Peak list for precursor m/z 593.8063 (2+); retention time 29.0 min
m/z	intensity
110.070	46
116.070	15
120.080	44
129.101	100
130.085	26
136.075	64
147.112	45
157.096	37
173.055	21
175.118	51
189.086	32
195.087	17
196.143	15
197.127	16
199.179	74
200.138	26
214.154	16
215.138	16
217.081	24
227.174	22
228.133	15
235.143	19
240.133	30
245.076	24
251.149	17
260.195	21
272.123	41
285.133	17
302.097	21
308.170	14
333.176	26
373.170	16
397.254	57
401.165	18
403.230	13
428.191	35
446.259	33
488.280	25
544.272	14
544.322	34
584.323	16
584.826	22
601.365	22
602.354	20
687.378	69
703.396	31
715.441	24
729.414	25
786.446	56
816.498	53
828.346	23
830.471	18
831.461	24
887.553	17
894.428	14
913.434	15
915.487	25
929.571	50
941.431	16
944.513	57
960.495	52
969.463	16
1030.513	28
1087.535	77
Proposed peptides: {"VGDEVE[Methyl]FHLK": 0.90}
Modified residues: methylation on E6
Formula: C54H83N13O17
Calculated mass: 1185.6030 Da
Precursor error: -4.2 ppm
Share of listed intensity explained: 41%
Order not fixed by the main ion series: none
Interpreted peaks:
147.112,y1
260.195,y2
397.254,y3
544.322,y4
687.378,y5
786.446,y6
915.487,y7
1030.513,y8
1087.535,y9
544.272,y9^2+
157.096,b2
272.123,b3
401.165,b4
130.085,y1-17
129.101,a2
373.170,a4
302.097,internal-GDE
428.191,internal-E[Methyl]FH
110.070,Imm-H
120.080,Imm-F

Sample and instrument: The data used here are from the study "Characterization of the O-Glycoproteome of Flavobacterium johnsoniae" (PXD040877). The origin of the sample is Flavobacterium johnsoniae UW101. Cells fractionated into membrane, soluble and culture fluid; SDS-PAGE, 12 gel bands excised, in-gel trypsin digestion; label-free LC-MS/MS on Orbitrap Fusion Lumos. Conditions of this sample: strain: UW101; material: soluble fraction; extract: SDS-PAGE gel bands, trypsin digest. Digestion: trypsin. Note that the instrument was Orbitrap Fusion Lumos.